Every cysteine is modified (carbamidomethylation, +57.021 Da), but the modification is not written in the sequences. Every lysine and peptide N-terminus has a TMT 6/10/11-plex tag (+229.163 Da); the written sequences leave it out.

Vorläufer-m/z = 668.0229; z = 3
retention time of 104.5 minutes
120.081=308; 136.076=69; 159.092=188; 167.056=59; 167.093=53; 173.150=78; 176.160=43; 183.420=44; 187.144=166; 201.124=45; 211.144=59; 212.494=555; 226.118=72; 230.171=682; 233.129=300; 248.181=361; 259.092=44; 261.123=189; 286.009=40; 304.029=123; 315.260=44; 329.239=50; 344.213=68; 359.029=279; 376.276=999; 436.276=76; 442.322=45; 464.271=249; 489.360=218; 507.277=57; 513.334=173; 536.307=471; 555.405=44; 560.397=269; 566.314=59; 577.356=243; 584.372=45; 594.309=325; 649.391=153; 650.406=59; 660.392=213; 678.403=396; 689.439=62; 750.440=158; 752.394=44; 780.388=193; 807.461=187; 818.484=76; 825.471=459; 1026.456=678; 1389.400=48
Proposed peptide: NYSWMDIITICK - 0.99
Modifications: only the fixed ones | Molecular formula: C85[13C]8H146N18[15N]2O24S2 | Explained intensity: 42% | Backbone bonds with an ion: 9 of 11 | Protein's organism: Mus musculus | Order not shown by the fragments: M5-D6
Peak annotations: immonium Y = 136.076; immonium W = 159.092; intact tag = 230.171; b1 = 344.213; y1 = 376.276; b2 = 507.277; y2 = 536.307; a3 = 566.314; b3 = 594.309; y3 = 649.391; y4 = 750.440; a4 = 752.394; b4 = 780.388; b6 = 1026.456

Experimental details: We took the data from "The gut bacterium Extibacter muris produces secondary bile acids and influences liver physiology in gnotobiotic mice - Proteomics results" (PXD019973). The sample originates from Mus musculus. Sample details: material: liver. The protease used was trypsin. Instrument for these spectra: Q Exactive HF.